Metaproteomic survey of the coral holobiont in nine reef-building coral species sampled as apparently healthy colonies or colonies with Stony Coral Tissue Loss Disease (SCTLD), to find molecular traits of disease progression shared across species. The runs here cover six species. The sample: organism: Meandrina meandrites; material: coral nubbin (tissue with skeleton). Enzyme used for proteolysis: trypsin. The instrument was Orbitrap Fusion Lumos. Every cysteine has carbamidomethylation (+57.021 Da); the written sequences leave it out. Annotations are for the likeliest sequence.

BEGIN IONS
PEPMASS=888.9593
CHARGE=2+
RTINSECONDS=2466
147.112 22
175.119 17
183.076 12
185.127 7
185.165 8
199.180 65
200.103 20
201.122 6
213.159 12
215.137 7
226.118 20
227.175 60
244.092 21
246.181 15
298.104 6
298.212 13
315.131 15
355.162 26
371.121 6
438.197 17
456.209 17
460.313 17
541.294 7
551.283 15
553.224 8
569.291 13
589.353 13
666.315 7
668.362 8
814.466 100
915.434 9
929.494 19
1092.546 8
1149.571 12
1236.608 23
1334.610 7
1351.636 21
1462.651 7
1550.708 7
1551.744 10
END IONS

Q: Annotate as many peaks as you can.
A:
  147.11 y(1) +K
  246.18 y(2) +V
  460.31 y(4) +TI
  589.35 y(5) +E
  814.47 y(7) +PQ
  929.49 y(8) +D
  1092.55 y(9) +Y
  1149.57 y(10) +G
  1236.61 y(11) +S
  1351.64 y(12) +N[+0.9840]
  227.18 b(2) +IL
  298.21 b(3) +A
  541.29 b(5) +QN[+0.9840]
  1334.61 y(12)-NH3
  199.18 a(2)
  185.13 internal LA
  185.17 internal IV-CO
  200.10 internal AQ
  213.16 internal IV
  215.14 internal TI
  226.12 internal PQ
  244.09 internal QN[+0.9840]
  315.13 internal AQN[+0.9840]
  355.16 internal PQE
  456.21 internal PQET
  569.29 internal PQETI
  668.36 internal PQETIV

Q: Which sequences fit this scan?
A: ILAQN[+0.9840]SGYDPQETIVK
How sure: 99%

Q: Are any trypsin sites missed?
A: No site was missed.

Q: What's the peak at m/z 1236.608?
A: Ion: y(11). m/z: 1236.608. Corresponds to the last 11 residues (SGYDPQETIVK), charge 1+.

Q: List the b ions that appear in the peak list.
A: b2, b3 and b5.